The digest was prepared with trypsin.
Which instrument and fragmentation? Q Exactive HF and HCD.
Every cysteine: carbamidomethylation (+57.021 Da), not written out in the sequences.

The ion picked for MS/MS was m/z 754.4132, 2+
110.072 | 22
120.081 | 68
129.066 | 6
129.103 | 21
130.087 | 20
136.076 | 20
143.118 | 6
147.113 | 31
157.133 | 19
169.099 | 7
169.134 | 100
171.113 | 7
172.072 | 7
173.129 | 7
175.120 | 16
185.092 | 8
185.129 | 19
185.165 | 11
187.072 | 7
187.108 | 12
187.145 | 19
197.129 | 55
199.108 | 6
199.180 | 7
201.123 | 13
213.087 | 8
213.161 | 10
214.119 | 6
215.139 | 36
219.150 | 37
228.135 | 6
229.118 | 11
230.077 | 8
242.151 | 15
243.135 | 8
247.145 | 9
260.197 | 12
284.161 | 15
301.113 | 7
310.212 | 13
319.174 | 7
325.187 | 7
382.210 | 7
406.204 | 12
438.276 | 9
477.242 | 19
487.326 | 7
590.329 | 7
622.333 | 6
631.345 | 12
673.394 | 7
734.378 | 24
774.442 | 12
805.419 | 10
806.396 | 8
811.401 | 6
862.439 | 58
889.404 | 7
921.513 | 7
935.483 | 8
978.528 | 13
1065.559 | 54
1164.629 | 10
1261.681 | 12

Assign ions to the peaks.
y1 +K = 147.113; y2 +I = 260.197; y4 +NL = 487.326; y6 +GE = 673.394; y7 +T = 774.442; y8 +F = 921.513; y9 +G = 978.528; y10 +S = 1065.559; y11 +V = 1164.629; y12 +P = 1261.681; y12^2+ = 631.345; b2 +FV = 247.145; y1-18 = 129.103; y1-17 = 130.087; y12-18^2+ = 622.333; a2 = 219.150; int. PVS = 284.161; int. GEN = 301.113; F immonium = 120.081

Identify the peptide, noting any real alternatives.
- FVPVSGFTGENLIK [firm]

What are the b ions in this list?
b2.

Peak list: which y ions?
y1, y2, y4, y6, y7, y8, y9, y10, y11 and y12.

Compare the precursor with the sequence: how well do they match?
Referenced to the computed m/z of 754.4114, the error is +2.4 ppm.